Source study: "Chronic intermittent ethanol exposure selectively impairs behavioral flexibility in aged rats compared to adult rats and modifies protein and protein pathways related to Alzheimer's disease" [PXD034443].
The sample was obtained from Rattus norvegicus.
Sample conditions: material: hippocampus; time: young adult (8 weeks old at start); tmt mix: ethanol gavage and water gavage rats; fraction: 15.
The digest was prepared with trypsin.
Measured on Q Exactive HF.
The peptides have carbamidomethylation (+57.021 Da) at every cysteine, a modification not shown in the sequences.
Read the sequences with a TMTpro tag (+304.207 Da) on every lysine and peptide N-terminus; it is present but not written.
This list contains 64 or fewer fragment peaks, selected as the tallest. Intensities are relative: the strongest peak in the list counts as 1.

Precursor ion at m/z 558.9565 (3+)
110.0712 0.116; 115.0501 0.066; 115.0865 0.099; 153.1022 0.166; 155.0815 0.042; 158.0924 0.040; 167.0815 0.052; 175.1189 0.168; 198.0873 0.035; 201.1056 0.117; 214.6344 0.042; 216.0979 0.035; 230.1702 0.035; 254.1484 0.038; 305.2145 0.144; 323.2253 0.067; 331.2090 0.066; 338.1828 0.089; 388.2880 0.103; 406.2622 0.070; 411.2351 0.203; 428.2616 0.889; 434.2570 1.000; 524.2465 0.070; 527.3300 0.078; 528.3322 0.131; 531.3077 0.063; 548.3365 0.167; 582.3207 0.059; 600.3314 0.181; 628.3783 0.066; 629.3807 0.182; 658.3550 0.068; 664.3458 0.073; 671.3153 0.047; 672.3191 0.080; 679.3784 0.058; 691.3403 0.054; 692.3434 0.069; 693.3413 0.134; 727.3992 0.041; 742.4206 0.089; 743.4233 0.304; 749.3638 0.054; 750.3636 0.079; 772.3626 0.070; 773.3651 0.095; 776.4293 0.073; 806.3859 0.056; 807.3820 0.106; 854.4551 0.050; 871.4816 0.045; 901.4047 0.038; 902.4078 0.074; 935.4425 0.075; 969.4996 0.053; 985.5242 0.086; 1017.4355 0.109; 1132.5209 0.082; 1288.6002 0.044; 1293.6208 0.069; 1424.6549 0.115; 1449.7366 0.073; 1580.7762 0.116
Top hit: EPCGGQNTVPGVR, 0.99
Calculated monoisotopic mass: 1673.8480 Da
Precursor mass error: -0.2 ppm
Explained intensity: 41%
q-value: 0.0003
Protein: Hyaluronan and proteoglycan link protein 1 (Hapln1, P03994)
Residues the ladder does not order: G4-Q6, G11-V12
Fragment assignments: [(158.0924, "y1-NH3"), (175.1189, "y1"), (214.6344, "y4²⁺"), (254.1484, "internal-VPG"), (305.2145, "tag ion"), (331.2090, "y3"), (406.2622, "a1"), (411.2351, "y4-NH3"), (428.2616, "y4"), (434.2570, "b1"), (527.3300, "y5"), (531.3077, "b2"), (628.3783, "y6"), (691.3403, "b3"), (742.4206, "y7")]